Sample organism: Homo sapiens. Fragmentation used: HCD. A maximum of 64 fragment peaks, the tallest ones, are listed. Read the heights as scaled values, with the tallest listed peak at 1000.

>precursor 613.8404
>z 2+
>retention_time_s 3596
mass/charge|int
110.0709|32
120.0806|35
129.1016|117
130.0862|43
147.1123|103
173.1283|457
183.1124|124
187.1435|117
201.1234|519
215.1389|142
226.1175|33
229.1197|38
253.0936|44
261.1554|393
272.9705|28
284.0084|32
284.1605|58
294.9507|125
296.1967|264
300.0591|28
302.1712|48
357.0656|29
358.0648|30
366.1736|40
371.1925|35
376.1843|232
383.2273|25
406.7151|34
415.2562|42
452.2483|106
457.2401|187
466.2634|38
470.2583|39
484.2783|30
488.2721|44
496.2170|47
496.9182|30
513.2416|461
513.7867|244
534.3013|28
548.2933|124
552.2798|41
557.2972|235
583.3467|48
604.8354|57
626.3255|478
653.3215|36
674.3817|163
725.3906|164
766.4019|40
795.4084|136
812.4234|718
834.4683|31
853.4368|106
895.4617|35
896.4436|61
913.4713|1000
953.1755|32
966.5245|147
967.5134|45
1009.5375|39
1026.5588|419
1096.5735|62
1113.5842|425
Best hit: ISLTSVLHDNK
Confidence: 0.99
Also possible: none in contention
Mods: none
Calculated mass: 1225.6667 Da
Precursor error: -0.3 ppm
What each peak is:
m/z 110.0709: immonium H
m/z 129.1016: y1-H2O
m/z 130.0862: y1-NH3
m/z 147.1123: y1
m/z 173.1283: a2
m/z 183.1124: b2-H2O
m/z 187.1435: int(LT-CO)
m/z 201.1234: b2
m/z 215.1389: int(LT)
m/z 253.0936: int(HD)
m/z 261.1554: y2
m/z 284.1605: int(SLT-H2O)
m/z 296.1967: b3-H2O
m/z 302.1712: int(SLT)
m/z 366.1736: int(LHD)
m/z 376.1843: y3
m/z 406.7151: y7^2
m/z 415.2562: b4
m/z 457.2401: y8^2
m/z 484.2783: b5-H2O
m/z 496.2170: y4-NH3
m/z 513.2416: y4
m/z 513.7867: y9^2
m/z 548.2933: y10-H2O^2
m/z 557.2972: y10^2
m/z 583.3467: b6-H2O
m/z 604.8354: parent-H2O^2
m/z 626.3255: y5
m/z 725.3906: y6
m/z 795.4084: y7-NH3
m/z 812.4234: y7
m/z 895.4617: y8-H2O
m/z 896.4436: y8-NH3
m/z 913.4713: y8
m/z 966.5245: b9
m/z 1009.5375: y9-NH3
m/z 1026.5588: y9
m/z 1096.5735: y10-NH3
m/z 1113.5842: y10